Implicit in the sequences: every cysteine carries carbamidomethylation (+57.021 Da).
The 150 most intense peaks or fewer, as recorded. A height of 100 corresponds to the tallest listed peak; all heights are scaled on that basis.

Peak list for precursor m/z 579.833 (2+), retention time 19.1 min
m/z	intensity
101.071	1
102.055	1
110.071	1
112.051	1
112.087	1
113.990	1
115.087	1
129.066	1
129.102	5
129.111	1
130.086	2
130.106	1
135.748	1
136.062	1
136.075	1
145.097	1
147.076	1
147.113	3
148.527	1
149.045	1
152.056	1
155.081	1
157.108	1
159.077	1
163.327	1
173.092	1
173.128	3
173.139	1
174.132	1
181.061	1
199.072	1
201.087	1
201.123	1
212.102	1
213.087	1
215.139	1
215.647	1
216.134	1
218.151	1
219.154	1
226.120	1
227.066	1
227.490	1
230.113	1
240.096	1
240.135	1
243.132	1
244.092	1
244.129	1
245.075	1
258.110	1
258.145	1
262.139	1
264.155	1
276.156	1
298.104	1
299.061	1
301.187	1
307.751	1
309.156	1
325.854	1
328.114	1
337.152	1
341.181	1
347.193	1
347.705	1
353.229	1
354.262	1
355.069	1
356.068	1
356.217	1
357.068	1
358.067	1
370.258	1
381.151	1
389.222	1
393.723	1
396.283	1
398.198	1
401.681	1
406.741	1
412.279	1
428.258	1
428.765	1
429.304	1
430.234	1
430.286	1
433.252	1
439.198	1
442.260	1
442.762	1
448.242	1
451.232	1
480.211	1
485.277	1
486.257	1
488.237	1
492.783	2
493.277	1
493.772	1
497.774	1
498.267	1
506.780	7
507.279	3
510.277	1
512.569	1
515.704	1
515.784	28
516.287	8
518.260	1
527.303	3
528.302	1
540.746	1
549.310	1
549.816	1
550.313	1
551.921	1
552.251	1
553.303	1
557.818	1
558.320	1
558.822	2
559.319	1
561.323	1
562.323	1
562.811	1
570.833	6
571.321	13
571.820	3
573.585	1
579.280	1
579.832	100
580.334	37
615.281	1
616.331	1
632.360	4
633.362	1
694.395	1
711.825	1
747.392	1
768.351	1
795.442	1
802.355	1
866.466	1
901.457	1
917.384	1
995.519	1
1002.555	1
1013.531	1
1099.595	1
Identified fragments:
m/z 102.055: immonium E
m/z 112.087: immonium R-NH3
m/z 129.102: y1-H2O
m/z 129.111: a1
m/z 130.086: y1-NH3
m/z 130.106: y1-H2O iso1
m/z 145.097: int TA-CO
m/z 147.113: y1
m/z 155.081: int TA-H2O
m/z 173.092: int TA
m/z 201.087: int AE
m/z 215.139: int LT
m/z 258.145: y2-H2O
m/z 276.156: y2
m/z 347.193: y3
m/z 347.705: b6-NH3^2+
m/z 356.217: b6^2+
m/z 406.741: b7^2+
m/z 412.279: b3
m/z 430.234: y4-H2O
m/z 433.252: b8-H2O^2+
m/z 442.260: b8^2+
m/z 442.762: b8^2+ iso1
m/z 448.242: y4
m/z 492.783: y9-H2O^2+
m/z 497.774: b9-H2O^2+
m/z 498.267: b9-NH3^2+
m/z 506.780: b9^2+
m/z 507.279: b9^2+ iso1
m/z 510.277: b4-NH3
m/z 527.303: b4
m/z 528.302: b4 iso1
m/z 561.323: y5
m/z 570.833: p-H2O^2+
m/z 571.321: p-NH3^2+
m/z 571.820: p-NH3^2+ iso1
m/z 579.832: p^2+
m/z 580.334: p^2+ iso1
m/z 632.360: y6
m/z 633.362: y6 iso1
m/z 694.395: b6-NH3
m/z 747.392: y7
m/z 795.442: b7-NH3
m/z 995.519: b9-NH3
m/z 1002.555: y9
Proposed peptide: RVRDALTAEK
Match confidence: firm
Mods: none
Formula: C48H87N17O16
Calculated mass: 1157.6517 Da
Taxon: Homo sapiens

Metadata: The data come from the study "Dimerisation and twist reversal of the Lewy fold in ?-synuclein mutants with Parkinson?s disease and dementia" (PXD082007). Sample from Homo sapiens. The sample: material: brain; extract: sarkosyl-insoluble fraction; method: label-free LC-MS/MS, Q Exactive Plus. The proteins underwent trypsin digestion. Fragmentation technique: HCD.